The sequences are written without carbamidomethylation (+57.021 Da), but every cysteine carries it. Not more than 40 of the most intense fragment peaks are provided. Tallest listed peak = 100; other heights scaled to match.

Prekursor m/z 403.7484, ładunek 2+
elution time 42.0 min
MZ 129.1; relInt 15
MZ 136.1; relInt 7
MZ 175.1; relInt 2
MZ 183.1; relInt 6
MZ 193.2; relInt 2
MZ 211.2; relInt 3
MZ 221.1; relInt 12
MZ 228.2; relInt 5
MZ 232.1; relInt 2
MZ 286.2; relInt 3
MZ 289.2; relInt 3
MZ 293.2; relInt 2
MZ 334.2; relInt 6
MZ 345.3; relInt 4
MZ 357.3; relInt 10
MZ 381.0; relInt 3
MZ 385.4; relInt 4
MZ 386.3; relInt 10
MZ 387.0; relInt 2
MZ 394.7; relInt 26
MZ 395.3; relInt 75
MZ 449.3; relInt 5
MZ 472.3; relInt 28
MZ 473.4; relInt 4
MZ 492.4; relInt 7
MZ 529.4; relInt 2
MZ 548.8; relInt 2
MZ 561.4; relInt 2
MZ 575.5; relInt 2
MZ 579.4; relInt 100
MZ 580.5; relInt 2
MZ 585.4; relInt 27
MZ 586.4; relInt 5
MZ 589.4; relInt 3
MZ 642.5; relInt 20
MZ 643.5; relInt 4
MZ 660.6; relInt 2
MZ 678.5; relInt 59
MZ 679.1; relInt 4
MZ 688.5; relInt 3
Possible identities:
* KVSFLGR - secure, 99%
Molecular formula: C37H63N11O9
Calculated mass: 805.4810 Da
Matched intensity: 44%
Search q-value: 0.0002
Taxon: Staphylococcus aureus
Residues whose order the peaks leave open: none
Annotation: 175.1 y1, 232.1 y2, 345.3 y3, 492.4 y4, 579.4 y5, 678.5 y6, 228.2 b2, 575.5 b5, 561.4 y5-H2O, 211.2 b2-NH3, 394.7 p-H2O^2, 580.5 y5 isotope

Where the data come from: The sample was prepared from Staphylococcus aureus subsp. aureus str. Newman. The proteins had been digested by trypsin. Precursor fragmentation: CID. Fragments were measured at unit resolution, so match them within 0.5 m/z.